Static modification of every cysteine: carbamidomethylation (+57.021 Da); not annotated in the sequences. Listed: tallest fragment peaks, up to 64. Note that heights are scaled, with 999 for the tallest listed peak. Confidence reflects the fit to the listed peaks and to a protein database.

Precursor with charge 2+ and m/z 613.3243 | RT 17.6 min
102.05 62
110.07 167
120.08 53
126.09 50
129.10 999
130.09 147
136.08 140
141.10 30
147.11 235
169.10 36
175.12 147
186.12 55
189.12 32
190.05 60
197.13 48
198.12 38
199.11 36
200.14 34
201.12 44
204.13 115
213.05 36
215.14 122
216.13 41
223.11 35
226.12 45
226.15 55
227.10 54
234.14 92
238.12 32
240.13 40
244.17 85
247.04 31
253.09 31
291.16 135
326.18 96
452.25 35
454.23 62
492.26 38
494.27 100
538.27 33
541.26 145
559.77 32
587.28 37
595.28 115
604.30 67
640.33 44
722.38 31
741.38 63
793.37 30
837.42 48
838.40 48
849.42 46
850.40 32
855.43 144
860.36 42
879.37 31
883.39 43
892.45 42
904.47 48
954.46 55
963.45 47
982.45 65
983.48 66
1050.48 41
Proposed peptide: ELKNTVSYSGK, 99%
Formula: C53H88N14O19; Calculated mass: 1224.6350 Da; Precursor mass error: -0.8 ppm; Share of listed intensity explained: 51%; Bonds covered: 9 of 10; Stretches of unproven order: E1-L2
Peak annotations: {"102.05": "a1", "129.10": "y1-H2O", "130.09": "y1-NH3", "136.08": "imm Y", "147.11": "y1", "186.12": "y2-H2O", "204.13": "y2", "215.14": "a2", "291.16": "y3", "454.23": "y4", "492.26": "y9++", "541.26": "y5", "640.33": "y6", "741.38": "y7", "837.42": "y8-H2O", "838.40": "y8-NH3", "855.43": "y8"}

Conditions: Conditions of this sample: run type: standard. The experiment used HCD for fragmentation. Origin: chemical peptide synthesis.